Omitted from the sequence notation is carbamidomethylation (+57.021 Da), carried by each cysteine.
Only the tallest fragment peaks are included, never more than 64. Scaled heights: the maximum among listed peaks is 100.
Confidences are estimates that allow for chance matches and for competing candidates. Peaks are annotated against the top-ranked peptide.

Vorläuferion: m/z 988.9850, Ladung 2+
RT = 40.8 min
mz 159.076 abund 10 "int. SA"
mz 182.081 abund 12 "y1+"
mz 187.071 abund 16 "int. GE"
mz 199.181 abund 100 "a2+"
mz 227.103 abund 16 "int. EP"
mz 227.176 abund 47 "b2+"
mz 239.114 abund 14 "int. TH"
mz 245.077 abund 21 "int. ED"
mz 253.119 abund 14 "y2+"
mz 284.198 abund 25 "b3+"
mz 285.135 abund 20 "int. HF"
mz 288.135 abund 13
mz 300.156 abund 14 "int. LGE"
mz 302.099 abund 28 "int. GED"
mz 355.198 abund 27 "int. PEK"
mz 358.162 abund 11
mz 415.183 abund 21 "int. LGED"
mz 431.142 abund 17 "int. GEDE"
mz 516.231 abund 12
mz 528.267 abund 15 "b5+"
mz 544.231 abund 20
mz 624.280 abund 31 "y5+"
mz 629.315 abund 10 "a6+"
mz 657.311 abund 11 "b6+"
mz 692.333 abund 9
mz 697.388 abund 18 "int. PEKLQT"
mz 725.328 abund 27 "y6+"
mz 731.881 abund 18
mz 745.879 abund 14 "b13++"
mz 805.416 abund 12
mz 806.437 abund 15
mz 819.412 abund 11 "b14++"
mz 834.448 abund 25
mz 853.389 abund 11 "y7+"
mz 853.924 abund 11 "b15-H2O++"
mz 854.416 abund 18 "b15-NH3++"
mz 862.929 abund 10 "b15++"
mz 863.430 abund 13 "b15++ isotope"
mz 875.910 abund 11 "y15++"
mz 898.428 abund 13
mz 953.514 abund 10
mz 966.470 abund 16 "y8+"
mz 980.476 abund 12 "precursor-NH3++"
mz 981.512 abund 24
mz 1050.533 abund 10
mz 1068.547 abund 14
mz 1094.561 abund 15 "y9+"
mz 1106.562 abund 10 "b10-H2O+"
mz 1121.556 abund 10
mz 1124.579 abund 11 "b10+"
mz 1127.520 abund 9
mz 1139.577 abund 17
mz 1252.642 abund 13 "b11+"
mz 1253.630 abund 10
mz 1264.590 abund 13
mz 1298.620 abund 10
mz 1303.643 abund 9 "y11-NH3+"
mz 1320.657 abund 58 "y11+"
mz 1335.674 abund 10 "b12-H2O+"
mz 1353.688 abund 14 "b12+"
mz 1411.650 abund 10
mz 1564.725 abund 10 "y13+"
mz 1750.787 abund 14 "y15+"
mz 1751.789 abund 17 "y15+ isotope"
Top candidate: LLGEDEPEKLQTHFSAY (prob. 99%)
Elemental formula: C89H133N21O30; Calculated monoisotopic mass: 1975.9527 Da; Error: +1.4 ppm; Explained intensity: 74%; Bonds covered: 14 of 16; Termini: one end was not made by the enzyme; Stretches of unproven order: P7-E8

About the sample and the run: The sample analysed here came from Arabidopsis thaliana. The sample: material: whole seedlings; time: 11 days old. Digested with trypsin. Run on Orbitrap Fusion Lumos, fragmented with HCD.